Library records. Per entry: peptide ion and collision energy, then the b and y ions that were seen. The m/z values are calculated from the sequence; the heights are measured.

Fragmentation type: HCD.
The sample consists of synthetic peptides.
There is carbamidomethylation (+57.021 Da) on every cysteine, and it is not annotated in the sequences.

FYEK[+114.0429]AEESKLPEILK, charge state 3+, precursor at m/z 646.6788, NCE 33
147.113 320 y1+
260.197 330 y2+
300.192 40 y5++
311.139 290 b2+
373.281 150 y3+
420.781 20 y7++
440.182 60 b3+
464.297 100 y8++
502.324 40 y4+
528.819 20 y9++
593.340 30 y10++
599.376 999 y5+
628.858 170 y11++
670.330 30 b10++
682.320 50 b4+
712.460 370 y6+
749.927 410 y12++
753.357 50 b5+
783.378 70 b12++
814.449 589 y13++
839.920 30 b13++
840.555 130 y7+
895.980 390 y14++
896.462 300 b14++
927.587 210 y8+
1056.630 150 y9+
1098.474 40 b8+
1185.672 170 y10+
1256.710 250 y11+
1339.653 40 b10+

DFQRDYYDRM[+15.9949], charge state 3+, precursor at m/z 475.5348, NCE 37
166.053 400 y1+
263.103 160 b2+
274.135 60 b4++
300.626 20 y4++
322.154 420 y2+
391.161 60 b3+
437.181 999 y3+
517.722 180 y7++
547.262 360 b4+
581.751 579 y8++
600.245 699 y4+
655.285 80 y9++
662.289 719 b5+
763.308 120 y5+
825.353 180 b6+
878.335 60 y6+
988.416 40 b7+

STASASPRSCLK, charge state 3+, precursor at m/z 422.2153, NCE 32
147.113 260 y1+
189.087 290 b2+
260.124 20 b3+
260.197 60 y2+
380.710 130 y6++
420.228 10 y3+
424.226 230 y7++
459.745 280 y8++
503.261 999 y9++
507.260 40 y4+
538.779 949 y10++
589.303 70 y11++
663.361 10 y5+
760.413 300 y6+
847.445 210 y7+
918.483 160 y8+
1005.515 80 y9+

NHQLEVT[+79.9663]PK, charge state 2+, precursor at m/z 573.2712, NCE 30
147.113 430 y1+
244.166 989 y2+
252.109 999 b2+
380.168 260 b3+
622.294 150 b5+
766.375 460 y6+
894.433 150 y7+

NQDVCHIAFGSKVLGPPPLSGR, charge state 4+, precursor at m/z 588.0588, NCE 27
175.119 51 y1+
243.109 282 b2+
265.158 51 y5++
313.685 179 y6++
319.172 102 y3+
358.136 51 b3+
362.211 435 y7++
377.650 51 b6++
390.722 51 y8++
432.257 154 y4+
434.193 102 b7++
447.264 51 y9++
469.711 77 b8++
529.309 922 y5+
575.291 128 b16+++
578.333 205 y17+++
607.642 51 b17+++
626.362 666 y6+
631.677 179 y18+++
632.872 128 y13++
664.700 282 y19+++
703.042 999 y20+++
706.406 384 y14++
723.415 435 y7+
725.705 26 b21+++
741.925 563 y15++
745.728 102 y21+++
754.294 102 b6+
780.436 512 y8+
798.467 128 y16++
813.906 128 b15++
862.433 26 b16++
866.996 51 y17++
893.520 282 y9+
938.415 51 b8+
992.589 77 y10+

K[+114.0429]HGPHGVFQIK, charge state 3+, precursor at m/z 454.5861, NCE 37
147.113 999 y1+
260.197 549 y2+
267.643 60 b4++
336.172 460 b5++
364.683 380 b6++
380.204 280 b2+
388.255 100 y3+
414.217 440 b7++
414.740 310 y7++
437.226 120 b3+
463.266 60 y8++
487.751 180 b8++
491.777 310 y9++
535.324 420 y4+
560.307 320 y10++
634.392 140 y5+
671.337 180 b5+
691.414 699 y6+
728.359 80 b6+
827.427 100 b7+
828.473 220 y7+
925.525 120 y8+
974.495 100 b8+
982.547 190 y9+

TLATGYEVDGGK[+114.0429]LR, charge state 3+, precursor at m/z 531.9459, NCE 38
175.119 130 y1+
215.139 300 b2+
265.674 30 y3++
286.176 60 b3+
288.203 90 y2+
294.185 40 y4++
322.696 20 y5++
380.209 20 y6++
387.224 10 b4+
444.245 20 b5+
530.341 60 y3+
587.362 140 y4+
604.307 10 y10++
607.309 20 b6+
644.384 779 y5+
736.351 10 b7+
759.411 999 y6+
858.479 470 y7+
987.522 290 y8+
1150.585 40 y9+
1207.607 80 y10+

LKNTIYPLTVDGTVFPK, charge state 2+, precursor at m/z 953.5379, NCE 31
147.113 80 y1+
242.186 240 b2+
244.166 529 y2+
356.229 160 b3+
391.234 260 y3+
457.277 230 b4+
490.302 50 y4+
570.361 310 b5+
587.329 10 y11++
591.350 20 y5+
648.372 340 y6+
733.424 280 b6+
763.398 130 y7+
862.467 150 y8+
896.996 20 y16++
963.515 100 y9+
1076.599 70 y10+
1173.651 999 y11+
1336.715 669 y12+
1449.799 90 y13+
1550.846 30 y14+
1664.889 50 y15+

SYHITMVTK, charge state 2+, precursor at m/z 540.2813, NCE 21
147.113 60 y1+
248.160 60 y2+
251.103 40 b2+
388.162 210 b3+
415.234 999 y7++
478.269 30 y4+
496.765 60 y8++
501.246 110 b4+
579.317 170 y5+
602.293 20 b5+
692.401 280 y6+
733.334 10 b6+
829.460 170 y7+
832.402 60 b7+
933.450 50 b8+

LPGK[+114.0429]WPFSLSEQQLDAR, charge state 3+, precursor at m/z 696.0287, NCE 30
175.119 70 y1+
211.144 70 b2+
246.156 549 y2+
361.183 290 y3+
365.696 50 y6++
397.221 90 b6++
430.217 30 y7++
470.756 50 b7++
473.733 40 y8++
474.267 350 y4+
510.303 70 b4+
514.272 100 b8++
530.275 30 y9++
570.814 50 b9++
573.791 20 y10++
602.326 490 y5+
614.330 70 b10++
678.851 50 b11++
695.852 80 y12++
696.383 380 b5+
730.384 589 y6+
742.880 20 b12++
788.891 30 y13++
793.436 30 b6+
806.910 30 b13++
859.427 440 y7+
938.471 20 y15++
940.504 160 b7+
946.459 999 y8+
986.997 50 y16++
1027.536 190 b8+
1059.543 160 y9+
1140.620 90 b9+
1146.575 230 y10+
1227.652 20 b10+
1356.695 30 b11+
1390.696 50 y12+